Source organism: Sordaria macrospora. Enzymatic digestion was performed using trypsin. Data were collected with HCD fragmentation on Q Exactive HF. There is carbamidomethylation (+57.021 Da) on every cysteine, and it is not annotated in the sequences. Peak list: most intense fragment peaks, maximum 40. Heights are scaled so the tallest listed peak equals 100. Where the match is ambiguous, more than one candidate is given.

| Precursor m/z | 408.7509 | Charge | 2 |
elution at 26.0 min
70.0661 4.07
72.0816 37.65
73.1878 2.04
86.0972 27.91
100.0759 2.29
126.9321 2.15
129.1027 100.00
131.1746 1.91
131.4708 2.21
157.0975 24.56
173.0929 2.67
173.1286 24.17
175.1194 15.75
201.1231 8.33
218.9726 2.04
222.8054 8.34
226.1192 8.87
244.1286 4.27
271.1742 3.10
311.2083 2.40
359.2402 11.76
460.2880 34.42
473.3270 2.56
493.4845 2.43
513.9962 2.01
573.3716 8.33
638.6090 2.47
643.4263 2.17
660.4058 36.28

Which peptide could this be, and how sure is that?
#1 GVSLTALR (confidence 99%)

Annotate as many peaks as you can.
175.1194 is y1+; 359.2402 is y3+; 460.2880 is y4+; 573.3716 is y5+; 660.4058 is y6+; 157.0975 is b2+; 244.1286 is b3+; 271.1742 is y2-NH3+; 226.1192 is b3-H2O+; 129.1027 is a2+; 173.0929 is internal-TA; 173.1286 is internal-SL-CO; 201.1231 is internal-SL; 72.0816 is imm(V); 86.0972 is imm(L/I)

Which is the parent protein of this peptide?
Succinate-fumarate transporter (SMACR_08829, A0A8S8ZHU6), residues 181 to 188.

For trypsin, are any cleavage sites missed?
Missed cleavages: none.

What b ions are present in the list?
b2 and b3.

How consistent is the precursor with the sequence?
The m/z calculates to 408.7505, so the error is +0.9 ppm.